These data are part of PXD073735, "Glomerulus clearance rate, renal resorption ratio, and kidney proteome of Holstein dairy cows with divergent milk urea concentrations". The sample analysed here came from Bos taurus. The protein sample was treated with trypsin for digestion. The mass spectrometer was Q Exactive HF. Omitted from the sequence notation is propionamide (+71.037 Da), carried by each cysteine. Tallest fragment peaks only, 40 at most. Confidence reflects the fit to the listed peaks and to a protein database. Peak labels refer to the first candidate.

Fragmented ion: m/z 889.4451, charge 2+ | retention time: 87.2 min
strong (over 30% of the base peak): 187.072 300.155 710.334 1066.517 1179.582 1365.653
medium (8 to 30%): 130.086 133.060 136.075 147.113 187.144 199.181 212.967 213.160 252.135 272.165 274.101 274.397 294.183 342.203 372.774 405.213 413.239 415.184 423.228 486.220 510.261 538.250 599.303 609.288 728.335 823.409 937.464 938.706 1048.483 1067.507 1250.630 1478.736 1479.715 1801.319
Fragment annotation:
- 300.155: b3
- 1365.653: y12
- 710.334: y6
- 187.072: b2
- 1179.582: y10
- 1250.630: y11
- 937.464: y8
- 1478.736: y13
- 538.250: y4
- 413.239: b4
- 609.288: y5
- 147.113: y1
- 510.261: b5-H2O
- 823.409: y7
- 294.183: y2
- 405.213: y3-H2O
- 599.303: b6
- 342.203: internal ILD
- 130.086: y1-NH3
- 1048.483: y9-H2O
- 423.228: y3
Candidate: DAILDALENLTADEFK
Confidence: 0.99
Lower-ranked matches: none
PTMs: none | Monoisotopic mass: 1776.8782 Da | Share of listed intensity explained: 63% | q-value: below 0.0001 | Protein: Apoptosis-associated speck-like protein containing a CARD (PYCARD, F1MQF6) | Protein positions: 6-21 | Measured neutral mass: 1776.876 Da | Order taken from the database: D1-A2, L7-E8